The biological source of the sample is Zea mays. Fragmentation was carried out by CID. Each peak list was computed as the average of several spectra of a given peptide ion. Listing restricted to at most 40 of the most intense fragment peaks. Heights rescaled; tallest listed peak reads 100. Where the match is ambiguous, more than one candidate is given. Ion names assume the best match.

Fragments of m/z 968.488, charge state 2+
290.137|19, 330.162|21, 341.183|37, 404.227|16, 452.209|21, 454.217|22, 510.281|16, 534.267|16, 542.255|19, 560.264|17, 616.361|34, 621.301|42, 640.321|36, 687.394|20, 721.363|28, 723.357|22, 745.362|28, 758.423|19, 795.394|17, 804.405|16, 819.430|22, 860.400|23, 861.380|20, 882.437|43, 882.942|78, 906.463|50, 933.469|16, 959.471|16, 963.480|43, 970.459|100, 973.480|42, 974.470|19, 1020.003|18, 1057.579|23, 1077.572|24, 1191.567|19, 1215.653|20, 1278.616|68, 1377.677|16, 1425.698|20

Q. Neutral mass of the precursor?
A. The calculation (m/z − 1.00728) × 2 returns 1934.961 Da.

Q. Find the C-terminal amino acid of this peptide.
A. Arginine, written R.

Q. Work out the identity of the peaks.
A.
- y12, 1278.616
- y8, 906.463
- y9, 963.480
- y5, 621.301
- b10, 973.480
- b7-H2O, 640.321
- b8, 745.362
- b9, 860.400
- y7, 819.430
- b3, 330.162
- b10 isotope, 974.470
- y2, 290.137
- y11, 1191.567
- y16-NH3^2, 795.394
- y4, 534.267
- y13, 1377.677
- prec-H2O^2, 959.471

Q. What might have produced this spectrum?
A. ESLSAAVSDIGSVVSMIDR (almost certain, 99%)

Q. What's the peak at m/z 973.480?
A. The ion b10 accounts for m/z 973.480: the first 10 residues (ESLSAAVSDI), charge 1+.

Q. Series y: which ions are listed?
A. y2, y4, y5, y7, y8, y9, y11, y12 and y13.